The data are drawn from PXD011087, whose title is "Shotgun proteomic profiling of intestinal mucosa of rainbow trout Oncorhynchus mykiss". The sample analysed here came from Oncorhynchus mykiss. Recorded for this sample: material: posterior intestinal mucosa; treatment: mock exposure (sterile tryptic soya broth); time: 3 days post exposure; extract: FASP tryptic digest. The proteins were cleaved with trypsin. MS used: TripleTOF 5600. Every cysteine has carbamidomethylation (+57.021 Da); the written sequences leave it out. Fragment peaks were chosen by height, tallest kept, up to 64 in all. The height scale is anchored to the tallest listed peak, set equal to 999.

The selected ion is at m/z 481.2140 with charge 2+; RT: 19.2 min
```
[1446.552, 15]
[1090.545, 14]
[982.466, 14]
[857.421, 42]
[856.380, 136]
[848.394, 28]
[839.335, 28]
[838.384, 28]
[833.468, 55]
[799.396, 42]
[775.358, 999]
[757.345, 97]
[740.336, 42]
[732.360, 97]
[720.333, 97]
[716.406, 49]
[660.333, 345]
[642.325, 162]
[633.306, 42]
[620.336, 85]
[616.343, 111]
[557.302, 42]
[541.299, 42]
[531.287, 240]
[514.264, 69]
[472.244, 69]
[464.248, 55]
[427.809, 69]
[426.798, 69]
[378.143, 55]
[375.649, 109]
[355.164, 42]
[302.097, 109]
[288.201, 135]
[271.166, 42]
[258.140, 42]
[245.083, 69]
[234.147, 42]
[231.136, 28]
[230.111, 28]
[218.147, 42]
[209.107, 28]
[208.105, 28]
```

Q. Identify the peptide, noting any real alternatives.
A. DADENELR (prob. 99%)

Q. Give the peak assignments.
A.
* 775.358 = y6
* 660.333 = y5
* 531.287 = y4
* 642.325 = y5-H2O
* 288.201 = y2
* 302.097 = b3
* 757.345 = y6-H2O
* 514.264 = y4-NH3